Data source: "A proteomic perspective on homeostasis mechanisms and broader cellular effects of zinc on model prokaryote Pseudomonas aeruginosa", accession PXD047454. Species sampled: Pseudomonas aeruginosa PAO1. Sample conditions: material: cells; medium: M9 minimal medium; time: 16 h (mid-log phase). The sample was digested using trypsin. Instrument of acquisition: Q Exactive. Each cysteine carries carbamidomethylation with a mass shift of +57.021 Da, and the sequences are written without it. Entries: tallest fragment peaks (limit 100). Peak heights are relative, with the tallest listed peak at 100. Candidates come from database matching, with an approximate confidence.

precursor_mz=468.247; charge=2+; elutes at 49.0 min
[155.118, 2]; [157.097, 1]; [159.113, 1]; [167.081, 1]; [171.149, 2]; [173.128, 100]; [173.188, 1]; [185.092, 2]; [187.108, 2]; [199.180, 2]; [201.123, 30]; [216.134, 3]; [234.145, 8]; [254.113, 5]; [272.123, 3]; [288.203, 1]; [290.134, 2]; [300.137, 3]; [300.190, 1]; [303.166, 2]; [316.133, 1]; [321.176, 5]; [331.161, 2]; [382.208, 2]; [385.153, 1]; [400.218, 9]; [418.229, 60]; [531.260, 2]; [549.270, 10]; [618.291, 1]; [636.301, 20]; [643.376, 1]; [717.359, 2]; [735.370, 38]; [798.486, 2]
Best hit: TVVSMPSSK (99%)
Mods: none
Theoretical neutral mass: 934.4794 Da
Bonds covered: 6 of 8
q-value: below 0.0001
Species: Pseudomonas aeruginosa
Residues whose order the peaks leave open: T1-V2, S8-K9
Marked peaks: 157.097 -> PS-28 internal, 159.113 -> VS-28 internal, 167.081 -> PS-18 internal, 173.128 -> a2, 185.092 -> PS internal, 187.108 -> VS internal, 201.123 -> b2, 216.134 -> y2-18, 234.145 -> y2, 254.113 -> PSS-18 internal, 272.123 -> PSS internal, 300.190 -> b3, 303.166 -> y3-18, 316.133 -> SMP internal, 321.176 -> y3, 400.218 -> y4-18, 418.229 -> y4, 531.260 -> y5-18, 549.270 -> y5, 618.291 -> y6-18, 636.301 -> y6, 717.359 -> y7-18, 735.370 -> y7